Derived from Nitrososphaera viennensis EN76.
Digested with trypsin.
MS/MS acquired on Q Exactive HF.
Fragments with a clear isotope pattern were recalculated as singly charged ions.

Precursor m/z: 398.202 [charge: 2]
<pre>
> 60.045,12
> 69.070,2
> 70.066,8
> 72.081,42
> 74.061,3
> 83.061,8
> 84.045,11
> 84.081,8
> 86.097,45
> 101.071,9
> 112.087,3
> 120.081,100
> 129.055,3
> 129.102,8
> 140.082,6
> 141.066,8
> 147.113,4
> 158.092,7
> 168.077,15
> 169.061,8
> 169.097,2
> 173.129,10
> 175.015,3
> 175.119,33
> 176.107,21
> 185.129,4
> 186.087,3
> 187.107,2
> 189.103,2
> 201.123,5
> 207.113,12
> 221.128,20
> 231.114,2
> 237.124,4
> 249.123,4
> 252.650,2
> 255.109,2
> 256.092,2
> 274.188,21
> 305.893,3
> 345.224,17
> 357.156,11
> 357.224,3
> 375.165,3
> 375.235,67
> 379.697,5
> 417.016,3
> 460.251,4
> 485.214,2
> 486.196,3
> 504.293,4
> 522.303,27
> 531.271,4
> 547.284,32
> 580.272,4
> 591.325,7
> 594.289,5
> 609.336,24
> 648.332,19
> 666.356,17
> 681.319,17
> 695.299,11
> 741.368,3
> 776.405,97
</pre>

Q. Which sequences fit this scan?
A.
#1 FTSDGIR 0.99

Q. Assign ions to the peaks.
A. 60.05 = S immonium | 74.06 = T immonium | 86.10 = L/I immonium | 112.09 = R-NH3 immonium | 120.08 = F immonium | 158.09 = y1-NH3 | 175.12 = y1 | 221.13 = a2 | 231.11 = b2-H2O | 249.12 = b2 | 345.22 = y3 | 460.25 = y4 | 547.28 = y5 | 648.33 = y6